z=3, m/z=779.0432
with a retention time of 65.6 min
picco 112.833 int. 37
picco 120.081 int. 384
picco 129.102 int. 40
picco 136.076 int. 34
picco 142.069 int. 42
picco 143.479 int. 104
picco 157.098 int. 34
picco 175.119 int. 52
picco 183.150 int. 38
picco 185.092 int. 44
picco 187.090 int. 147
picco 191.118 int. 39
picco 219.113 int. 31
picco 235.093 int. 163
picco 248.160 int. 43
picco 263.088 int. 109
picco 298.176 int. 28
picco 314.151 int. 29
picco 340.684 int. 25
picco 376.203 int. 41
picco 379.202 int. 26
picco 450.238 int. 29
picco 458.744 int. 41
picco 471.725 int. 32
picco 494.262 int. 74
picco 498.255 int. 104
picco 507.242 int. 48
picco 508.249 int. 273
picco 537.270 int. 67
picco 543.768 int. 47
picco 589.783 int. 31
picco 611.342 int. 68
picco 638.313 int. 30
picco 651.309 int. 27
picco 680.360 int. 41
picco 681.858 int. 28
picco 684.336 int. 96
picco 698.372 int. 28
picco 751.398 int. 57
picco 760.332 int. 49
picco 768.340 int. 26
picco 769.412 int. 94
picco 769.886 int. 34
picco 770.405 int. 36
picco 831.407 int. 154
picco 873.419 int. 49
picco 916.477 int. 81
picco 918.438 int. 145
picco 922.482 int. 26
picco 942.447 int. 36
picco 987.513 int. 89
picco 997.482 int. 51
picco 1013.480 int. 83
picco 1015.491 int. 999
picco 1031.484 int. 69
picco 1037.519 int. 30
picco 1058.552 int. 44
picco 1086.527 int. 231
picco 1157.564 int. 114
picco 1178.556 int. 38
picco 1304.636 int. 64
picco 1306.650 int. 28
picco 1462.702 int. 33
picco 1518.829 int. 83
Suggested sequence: MMPLSAEISAFAAPSFFSAMTK [near certain]
Modified residues: none
Molecular formula: C106H163N23O30S3
Theoretical neutral mass: 2334.1098 Da
Intensity explained: 71%
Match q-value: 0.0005
Observed mass: 2334.108 Da
Residues whose order the peaks leave open: P3-E7, S9-A10, T21-K22
Fragment annotation:
ion	m/z
immonium F	120.081
y1-H2O	129.102
PS-CO internal	157.098
PS internal	185.092
AF-CO internal	191.118
AF internal	219.113
a2	235.093
y2	248.160
b2	263.088
PLS internal	298.176
y3	379.202
y4	450.238
PLSAE internal	498.255
y9++	508.249
y5	537.270
y10++	543.768
PLSAEI internal	611.342
y6	684.336
b7	760.332
y7	831.407
b8	873.419
y8	918.438
b9-H2O	942.447
y9-H2O	997.482
b10-H2O	1013.480
y9	1015.491
b10	1031.484
y10	1086.527
y11	1157.564
b11	1178.556
y12	1304.636
y14	1462.702

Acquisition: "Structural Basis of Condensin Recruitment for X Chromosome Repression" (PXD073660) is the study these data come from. The sample was obtained from Caenorhabditis elegans. Recorded for this sample: treatment: BS3 cross-linking; dose: 0.5 mM BS3; extract: in-gel trypsin digest of cross-linked bands. Digestion enzyme: trypsin. Measurements were performed with Orbitrap Ascend as the instrument.